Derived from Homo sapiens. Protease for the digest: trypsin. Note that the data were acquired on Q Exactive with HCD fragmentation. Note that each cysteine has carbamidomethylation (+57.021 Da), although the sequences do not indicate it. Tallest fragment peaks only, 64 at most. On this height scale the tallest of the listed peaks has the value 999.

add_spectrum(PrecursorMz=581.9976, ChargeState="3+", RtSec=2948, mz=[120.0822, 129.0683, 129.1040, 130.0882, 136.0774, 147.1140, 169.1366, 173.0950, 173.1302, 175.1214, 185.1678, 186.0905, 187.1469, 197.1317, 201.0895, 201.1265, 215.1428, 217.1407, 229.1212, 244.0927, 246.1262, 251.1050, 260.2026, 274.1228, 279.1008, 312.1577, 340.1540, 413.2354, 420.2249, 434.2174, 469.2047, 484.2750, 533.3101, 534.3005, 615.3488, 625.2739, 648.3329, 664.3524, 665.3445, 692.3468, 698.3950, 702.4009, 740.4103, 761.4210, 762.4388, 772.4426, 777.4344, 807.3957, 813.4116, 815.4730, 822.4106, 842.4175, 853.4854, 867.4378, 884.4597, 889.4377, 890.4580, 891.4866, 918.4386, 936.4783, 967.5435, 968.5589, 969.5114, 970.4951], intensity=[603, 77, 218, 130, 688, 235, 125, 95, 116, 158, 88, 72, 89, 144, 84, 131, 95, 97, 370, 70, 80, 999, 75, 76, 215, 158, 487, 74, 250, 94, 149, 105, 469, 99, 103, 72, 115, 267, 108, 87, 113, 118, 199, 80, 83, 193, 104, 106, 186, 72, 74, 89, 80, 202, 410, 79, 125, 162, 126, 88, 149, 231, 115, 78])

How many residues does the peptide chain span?
17 residues long.

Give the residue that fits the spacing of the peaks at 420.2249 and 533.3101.
Peak-to-peak difference 113.0852; matches leucine or isoleucine (L/I), residue mass 113.0841.

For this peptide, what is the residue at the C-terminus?
Arginine, written R.

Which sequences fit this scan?
ISRPSAAGINLMIGSTR
Est. probability: 99%
Alternatives: nothing close

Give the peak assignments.
mz,ion
173.1302,a2
175.1214,y1
201.1265,b2
420.2249,y4
484.2750,b10 2+
533.3101,y5
664.3524,y6
740.4103,b8
772.4426,y15 2+
777.4344,y7
853.4854,b9
891.4866,y8
967.5435,b10